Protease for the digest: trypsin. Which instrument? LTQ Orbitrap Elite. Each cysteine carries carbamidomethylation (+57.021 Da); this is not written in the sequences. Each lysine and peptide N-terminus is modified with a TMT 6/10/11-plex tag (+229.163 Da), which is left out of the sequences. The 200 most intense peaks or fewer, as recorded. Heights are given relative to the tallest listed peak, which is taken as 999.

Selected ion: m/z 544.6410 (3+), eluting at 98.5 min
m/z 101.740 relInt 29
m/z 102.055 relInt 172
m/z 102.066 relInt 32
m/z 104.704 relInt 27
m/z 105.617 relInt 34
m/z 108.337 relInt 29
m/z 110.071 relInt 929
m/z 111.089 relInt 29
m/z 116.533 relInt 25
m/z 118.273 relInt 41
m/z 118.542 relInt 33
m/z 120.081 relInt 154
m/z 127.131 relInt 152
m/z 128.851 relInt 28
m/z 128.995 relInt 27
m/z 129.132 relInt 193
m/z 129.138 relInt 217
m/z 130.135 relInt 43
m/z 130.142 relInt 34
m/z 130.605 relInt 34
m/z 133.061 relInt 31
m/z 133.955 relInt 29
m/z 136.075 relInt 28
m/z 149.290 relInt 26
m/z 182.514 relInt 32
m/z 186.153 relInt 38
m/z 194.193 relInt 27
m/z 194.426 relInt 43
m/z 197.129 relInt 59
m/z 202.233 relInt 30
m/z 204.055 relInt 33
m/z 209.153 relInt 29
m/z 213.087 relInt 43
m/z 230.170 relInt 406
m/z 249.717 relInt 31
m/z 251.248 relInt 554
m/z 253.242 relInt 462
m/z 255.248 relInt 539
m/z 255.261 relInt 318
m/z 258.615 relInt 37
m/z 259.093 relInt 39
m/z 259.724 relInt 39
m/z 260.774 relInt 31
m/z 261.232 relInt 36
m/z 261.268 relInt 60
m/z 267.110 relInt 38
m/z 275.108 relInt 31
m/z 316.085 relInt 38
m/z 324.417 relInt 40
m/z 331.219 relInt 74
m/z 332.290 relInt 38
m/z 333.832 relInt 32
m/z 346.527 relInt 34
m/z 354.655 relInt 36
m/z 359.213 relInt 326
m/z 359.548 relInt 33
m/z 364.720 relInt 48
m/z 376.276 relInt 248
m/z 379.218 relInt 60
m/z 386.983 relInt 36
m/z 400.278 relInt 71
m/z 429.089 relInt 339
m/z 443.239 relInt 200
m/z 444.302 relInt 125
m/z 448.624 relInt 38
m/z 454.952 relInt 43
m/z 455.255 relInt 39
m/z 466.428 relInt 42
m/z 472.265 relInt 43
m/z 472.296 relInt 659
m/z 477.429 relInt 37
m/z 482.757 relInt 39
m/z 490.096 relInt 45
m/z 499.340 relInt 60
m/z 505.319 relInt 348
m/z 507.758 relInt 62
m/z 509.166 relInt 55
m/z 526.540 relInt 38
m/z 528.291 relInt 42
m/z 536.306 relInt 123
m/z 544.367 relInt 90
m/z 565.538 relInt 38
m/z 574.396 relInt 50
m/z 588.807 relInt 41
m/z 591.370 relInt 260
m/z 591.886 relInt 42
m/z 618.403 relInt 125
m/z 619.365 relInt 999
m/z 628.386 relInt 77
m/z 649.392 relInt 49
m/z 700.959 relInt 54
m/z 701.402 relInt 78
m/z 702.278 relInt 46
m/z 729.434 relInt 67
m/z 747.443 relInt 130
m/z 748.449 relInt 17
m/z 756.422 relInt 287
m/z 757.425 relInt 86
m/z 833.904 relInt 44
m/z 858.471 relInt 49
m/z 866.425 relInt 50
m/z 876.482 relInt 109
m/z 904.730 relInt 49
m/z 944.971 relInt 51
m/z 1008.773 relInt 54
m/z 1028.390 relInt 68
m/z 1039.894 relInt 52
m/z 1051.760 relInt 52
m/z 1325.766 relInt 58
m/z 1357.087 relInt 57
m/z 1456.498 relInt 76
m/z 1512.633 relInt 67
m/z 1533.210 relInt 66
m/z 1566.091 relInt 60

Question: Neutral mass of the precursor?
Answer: 1630.901 Da, which is the difference m/z − 1.00728 multiplied by 3.

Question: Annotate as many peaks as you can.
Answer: 102.055 = imm(E), 110.071 = imm(H), 120.081 = imm(F), 127.131 = tag reporter, 129.132 = tag reporter, 129.138 = tag reporter, 130.135 = tag reporter, 130.142 = tag reporter, 230.170 = cleaved tag, 259.093 = int EE, 267.110 = int HE, 331.219 = a(1), 359.213 = b(1), 376.276 = y(1), 443.239 = b(5) 2+, 444.302 = a(2), 472.296 = b(2), 505.319 = y(2), 507.758 = b(6) 2+, 591.370 = a(3), 618.403 = y(3), 619.365 = b(3), 729.434 = y(4)-H2O, 747.443 = y(4), 748.449 = y(4) M+1, 756.422 = b(4), 757.425 = b(4) M+1, 858.471 = y(5)-H2O, 876.482 = y(5)

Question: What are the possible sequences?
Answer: ELFHEEIEK [99%]

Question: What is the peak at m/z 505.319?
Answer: Ion y(2) is the peak at m/z 505.319: the last 2 residues (EK), charge 1+.

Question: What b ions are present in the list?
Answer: b1, b2, b3, b4, b5 and b6.

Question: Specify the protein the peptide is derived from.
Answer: Cytochrome P450, family 2, subfamily N, polypeptide 13 (A0A3Q2GJ50), residues 252 to 260.